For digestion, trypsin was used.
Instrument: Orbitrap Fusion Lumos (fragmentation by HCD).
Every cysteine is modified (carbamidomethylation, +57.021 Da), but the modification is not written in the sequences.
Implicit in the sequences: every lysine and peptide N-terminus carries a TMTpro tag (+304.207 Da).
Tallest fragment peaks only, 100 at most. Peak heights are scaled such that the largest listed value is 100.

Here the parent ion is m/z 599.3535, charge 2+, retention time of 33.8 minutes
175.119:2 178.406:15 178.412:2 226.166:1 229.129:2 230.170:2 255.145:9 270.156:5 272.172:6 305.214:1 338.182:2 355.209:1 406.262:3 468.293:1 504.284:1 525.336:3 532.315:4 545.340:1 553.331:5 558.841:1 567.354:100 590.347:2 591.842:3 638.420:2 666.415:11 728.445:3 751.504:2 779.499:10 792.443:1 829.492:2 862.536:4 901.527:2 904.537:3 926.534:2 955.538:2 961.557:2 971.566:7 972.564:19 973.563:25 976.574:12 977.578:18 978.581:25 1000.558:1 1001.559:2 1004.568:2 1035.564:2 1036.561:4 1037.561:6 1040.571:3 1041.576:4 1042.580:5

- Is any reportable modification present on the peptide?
  Modified: yes (oxidation on M5).

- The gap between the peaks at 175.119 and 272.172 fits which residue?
  Measured gap 97.053 versus residue mass 97.053: a match to proline (P).

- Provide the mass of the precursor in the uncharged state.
  1196.692 Da, found by subtracting 1.00728 from the m/z and multiplying the difference by 2.

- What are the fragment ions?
  175.12 y1 +R, 272.17 y2 +P, 792.44 y6, 406.26 b1 +T, 553.33 b2 +F, 666.42 b3 +L, 779.50 b4 +L, 926.53 b5 +M[+15.9949], 255.15 y2-NH3, 355.21 y3-CH4SO, 468.29 y4-CH4SO, 728.45 y6-CH4SO, 862.54 b5-CH4SO, 525.34 a2, 638.42 a3, 751.50 a4, 567.35 parent-CH4SO++, 590.35 parent-H2O++, 305.21 cleaved tag

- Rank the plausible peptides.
  TFLLM[+15.9949]PR
Reliability: confident
Other possibilities: none

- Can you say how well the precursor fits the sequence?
  Against the calculated m/z of 599.3529, the error is +1.0 ppm.